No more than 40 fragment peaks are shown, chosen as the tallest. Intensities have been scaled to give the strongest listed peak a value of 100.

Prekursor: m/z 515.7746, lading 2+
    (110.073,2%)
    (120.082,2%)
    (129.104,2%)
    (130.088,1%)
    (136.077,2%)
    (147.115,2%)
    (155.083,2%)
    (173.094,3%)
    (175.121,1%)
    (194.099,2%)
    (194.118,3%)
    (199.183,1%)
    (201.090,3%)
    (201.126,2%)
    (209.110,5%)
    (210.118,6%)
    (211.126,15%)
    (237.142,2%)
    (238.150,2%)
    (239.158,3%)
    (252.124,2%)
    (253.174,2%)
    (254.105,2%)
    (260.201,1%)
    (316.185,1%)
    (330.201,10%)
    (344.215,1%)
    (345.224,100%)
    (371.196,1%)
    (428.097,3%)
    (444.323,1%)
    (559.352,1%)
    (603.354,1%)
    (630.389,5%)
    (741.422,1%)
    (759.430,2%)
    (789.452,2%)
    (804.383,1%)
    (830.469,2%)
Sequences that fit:
* EAAEADALIK [fairly high, 90%]
Elemental formula: C44H75N11O17
Theoretical neutral mass: 1029.5342 Da
Precursor error: +0.4 ppm
Matched intensity: 13%
Source protein: LD05247p (Dmel\CG8839, Q7K2E1)
Location: 96-105
Observed mass: 1029.535 Da
Stretches of unproven order: E1-A2, A7-L8
Annotated peaks:
129.104,y1-H2O
130.088,y1-NH3
147.115,y1
173.094,a2
201.090,b2
260.201,y2
444.323,y4
559.352,y5
630.389,y6
741.422,y7-H2O
759.430,y7
830.469,y8

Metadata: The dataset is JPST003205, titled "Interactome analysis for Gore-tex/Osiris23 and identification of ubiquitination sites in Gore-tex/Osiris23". The material is from Drosophila melanogaster. The study asks how the ER protein Gore-tex/Osiris23 (Gox) drives nanopore formation in Drosophila olfactory hair cuticle through ER-phagy and endocytosis. Affinity purification mass spectrometry of tagged Gox expressed in S2 cells was used to find interacting proteins, and a PTM analysis mapped Gox ubiquitination sites. Sample conditions: strain: Schneider 2 (S2) cells; material: cultured cells; medium: Sf-900II serum-free medium. The enzyme used for digestion was trypsin.